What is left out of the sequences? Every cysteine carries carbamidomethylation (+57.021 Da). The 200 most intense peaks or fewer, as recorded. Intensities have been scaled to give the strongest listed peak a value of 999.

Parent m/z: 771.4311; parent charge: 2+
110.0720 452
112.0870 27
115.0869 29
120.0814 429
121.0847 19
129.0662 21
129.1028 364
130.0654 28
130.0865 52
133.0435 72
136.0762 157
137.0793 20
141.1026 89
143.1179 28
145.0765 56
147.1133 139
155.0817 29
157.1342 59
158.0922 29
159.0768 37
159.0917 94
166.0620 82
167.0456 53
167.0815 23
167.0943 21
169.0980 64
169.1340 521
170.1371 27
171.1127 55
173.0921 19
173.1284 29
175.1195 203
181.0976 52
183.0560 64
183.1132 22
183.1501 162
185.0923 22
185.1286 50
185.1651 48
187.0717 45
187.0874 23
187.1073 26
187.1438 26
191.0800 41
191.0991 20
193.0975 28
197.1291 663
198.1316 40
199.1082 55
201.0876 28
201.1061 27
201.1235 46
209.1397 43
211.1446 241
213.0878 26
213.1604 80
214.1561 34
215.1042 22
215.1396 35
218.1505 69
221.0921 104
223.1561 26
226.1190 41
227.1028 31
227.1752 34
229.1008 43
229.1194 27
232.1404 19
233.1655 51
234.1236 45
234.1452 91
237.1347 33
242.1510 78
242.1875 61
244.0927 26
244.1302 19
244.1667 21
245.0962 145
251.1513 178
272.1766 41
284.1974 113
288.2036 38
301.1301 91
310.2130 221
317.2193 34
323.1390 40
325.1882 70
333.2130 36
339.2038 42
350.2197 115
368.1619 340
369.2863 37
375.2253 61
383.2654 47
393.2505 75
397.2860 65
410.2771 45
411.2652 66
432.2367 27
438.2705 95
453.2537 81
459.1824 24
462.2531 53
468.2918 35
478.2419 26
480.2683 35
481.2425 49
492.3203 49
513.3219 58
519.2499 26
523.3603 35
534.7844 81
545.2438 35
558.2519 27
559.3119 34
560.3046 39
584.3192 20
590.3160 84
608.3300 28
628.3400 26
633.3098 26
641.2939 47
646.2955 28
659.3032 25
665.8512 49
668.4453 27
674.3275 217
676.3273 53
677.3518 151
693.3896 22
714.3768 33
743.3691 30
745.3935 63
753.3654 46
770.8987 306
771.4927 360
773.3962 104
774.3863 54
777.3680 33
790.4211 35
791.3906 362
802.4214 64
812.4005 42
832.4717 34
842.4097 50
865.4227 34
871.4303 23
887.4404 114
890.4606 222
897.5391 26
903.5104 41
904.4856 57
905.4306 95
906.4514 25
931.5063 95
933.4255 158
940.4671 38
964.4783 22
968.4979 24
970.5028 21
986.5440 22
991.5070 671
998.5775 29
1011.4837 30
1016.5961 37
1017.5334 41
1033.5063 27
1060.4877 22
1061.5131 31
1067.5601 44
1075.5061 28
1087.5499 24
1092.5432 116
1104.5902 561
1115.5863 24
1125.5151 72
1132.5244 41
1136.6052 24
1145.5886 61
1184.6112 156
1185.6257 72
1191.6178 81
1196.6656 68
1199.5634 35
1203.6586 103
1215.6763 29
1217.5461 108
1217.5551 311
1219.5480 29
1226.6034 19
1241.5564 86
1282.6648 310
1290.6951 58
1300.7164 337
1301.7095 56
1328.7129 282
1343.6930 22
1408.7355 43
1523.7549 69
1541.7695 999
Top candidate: AGIPVITVNSGAEVSK
Confidence: firm
Not ruled out: none in contention
PTMs: none
Molecular formula: C67H116N18O23
Calculated mass: 1540.8461 Da
Intensity explained: 22%
Bond coverage: 13 of 15
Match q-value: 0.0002
Measured neutral mass: 1540.848 Da
Residues the ladder does not order: A1-G2, G11-A12
Interpreted peaks: 129.0662 b2, 129.1028 y1-H2O, 130.0865 y1-NH3, 147.1133 y1, 214.1561 a3, 234.1452 y2, 242.1510 b3, 310.2130 int(IPV), 333.2130 y3, 339.2038 b4, 410.2771 a5, 438.2705 b5, 462.2531 y4, 590.3160 y6, 677.3518 y7, 791.3906 y8, 890.4606 y9, 991.5070 y10, 1104.5902 y11, 1203.6586 y12, 1300.7164 y13, 1301.7095 y13 isotope

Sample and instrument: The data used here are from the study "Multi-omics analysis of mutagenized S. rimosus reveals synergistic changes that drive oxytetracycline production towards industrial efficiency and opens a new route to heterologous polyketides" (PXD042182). The biological source of the sample is Streptomyces rimosus subsp. rimosus. Conditions of this sample: material: cells. Proteins were cut into peptides with trypsin. Instrument | Q Exactive HF. Note that fragments of known charge are reported as if singly charged.